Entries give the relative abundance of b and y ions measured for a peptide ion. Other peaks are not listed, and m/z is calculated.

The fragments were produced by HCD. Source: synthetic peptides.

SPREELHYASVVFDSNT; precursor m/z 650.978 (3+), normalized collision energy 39
425.214 , 100 = b7++
506.746 , 57 = b8++
712.362 , 57 = b6+
542.265 , 46 = b9++
585.781 , 43 = b10++
849.421 , 33 = b7+
599.278 , 27 = b5+
120.066 , 17 = y1+
185.092 , 5 = b2+
635.315 , 5 = b11++
234.108 , 4 = y2+
916.434 , 3 = b16++
1083.522 , 3 = b9+
1012.485 , 3 = b8+
1269.622 , 3 = b11+
341.193 , 2 = b3+
470.236 , 2 = b4+
684.849 , 2 = b12++

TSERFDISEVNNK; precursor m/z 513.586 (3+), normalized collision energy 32
736.326 , 100 = b6+
690.342 , 80 = y6+
474.267 , 61 = y4+
719.352 , 48 = y12++
603.310 , 42 = y5+
675.836 , 42 = y11++
375.199 , 32 = y3+
189.087 , 29 = b2+
147.113 , 28 = y1+
368.667 , 26 = b6++
849.410 , 23 = b7+
261.156 , 20 = y2+
131.081 , 13 = y2++
611.315 , 10 = y10++
1065.485 , 8 = b9+
345.674 , 8 = y6++
803.426 , 7 = y7+
918.453 , 7 = y8+
936.442 , 6 = b8+
468.725 , 4 = b8++

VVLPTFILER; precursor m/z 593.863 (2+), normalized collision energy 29
875.499 , 100 = y7+
199.144 , 57 = b2+
438.253 , 54 = y7++
494.795 , 31 = y8++
988.583 , 30 = y8+
778.446 , 11 = y6+
677.398 , 9 = y5+
312.228 , 9 = b3+
530.330 , 4 = y4+
417.246 , 3 = y3+
175.119 , 2 = y1+
1087.651 , 2 = y9+
304.162 , 1 = y2+
389.727 , 1 = y6++
339.203 , 1 = y5++
657.397 , 1 = b6+

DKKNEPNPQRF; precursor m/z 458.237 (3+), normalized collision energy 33
547.299 , 100 = y4+
274.153 , 41 = y4++
615.310 , 10 = b5+
450.246 , 10 = y3+
356.685 , 7 = b6++
661.342 , 7 = y5+
413.706 , 6 = b7++
565.291 , 6 = y9++
379.701 , 6 = y6++
758.394 , 4 = y6+
322.187 , 4 = y2+
712.362 , 4 = b6+
308.158 , 2 = b5++
486.267 , 2 = b4+
826.405 , 2 = b7+
244.129 , 2 = b2+
372.224 , 1 = b3+
166.086 , 1 = y1+
243.637 , 1 = b4++
1001.480 , 1 = y8+
462.233 , 1 = b8++
629.339 , 1 = y10++
887.437 , 1 = y7+
331.174 , 1 = y5++
526.262 , 1 = b9++
604.313 , 1 = b10++
444.222 , 1 = y7++